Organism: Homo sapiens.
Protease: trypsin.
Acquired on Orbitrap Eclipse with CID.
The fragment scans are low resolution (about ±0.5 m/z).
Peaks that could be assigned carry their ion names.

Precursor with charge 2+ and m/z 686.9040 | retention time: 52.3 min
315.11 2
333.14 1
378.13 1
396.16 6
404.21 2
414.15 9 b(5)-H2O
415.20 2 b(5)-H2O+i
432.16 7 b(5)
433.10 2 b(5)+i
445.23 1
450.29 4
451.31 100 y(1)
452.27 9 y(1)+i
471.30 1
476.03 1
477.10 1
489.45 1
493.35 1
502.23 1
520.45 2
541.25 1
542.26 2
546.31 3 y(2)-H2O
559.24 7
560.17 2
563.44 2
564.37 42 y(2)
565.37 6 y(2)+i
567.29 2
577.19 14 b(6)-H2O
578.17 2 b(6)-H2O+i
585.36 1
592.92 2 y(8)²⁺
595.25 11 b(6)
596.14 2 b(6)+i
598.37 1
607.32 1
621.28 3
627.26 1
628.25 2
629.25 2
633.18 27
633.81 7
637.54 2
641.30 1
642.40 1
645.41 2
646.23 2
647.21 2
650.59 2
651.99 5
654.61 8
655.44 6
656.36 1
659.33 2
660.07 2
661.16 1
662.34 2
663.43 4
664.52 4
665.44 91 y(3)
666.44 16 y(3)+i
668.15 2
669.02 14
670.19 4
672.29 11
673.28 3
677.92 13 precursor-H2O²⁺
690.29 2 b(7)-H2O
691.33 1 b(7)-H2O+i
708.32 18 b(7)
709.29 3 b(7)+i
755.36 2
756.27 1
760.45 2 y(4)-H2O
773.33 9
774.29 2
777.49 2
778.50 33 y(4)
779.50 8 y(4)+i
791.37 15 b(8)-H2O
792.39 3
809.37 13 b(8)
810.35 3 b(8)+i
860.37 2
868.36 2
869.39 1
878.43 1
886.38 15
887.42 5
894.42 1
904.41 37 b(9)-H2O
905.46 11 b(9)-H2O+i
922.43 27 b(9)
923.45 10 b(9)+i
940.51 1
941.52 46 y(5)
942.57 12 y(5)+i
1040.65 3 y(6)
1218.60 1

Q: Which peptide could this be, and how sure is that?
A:
  TSGSVYITLK[TMTpro]: 99%

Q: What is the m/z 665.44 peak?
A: The ion at m/z 665.44 is y(3), corresponding to the last 3 residues (TLK), charge 1+.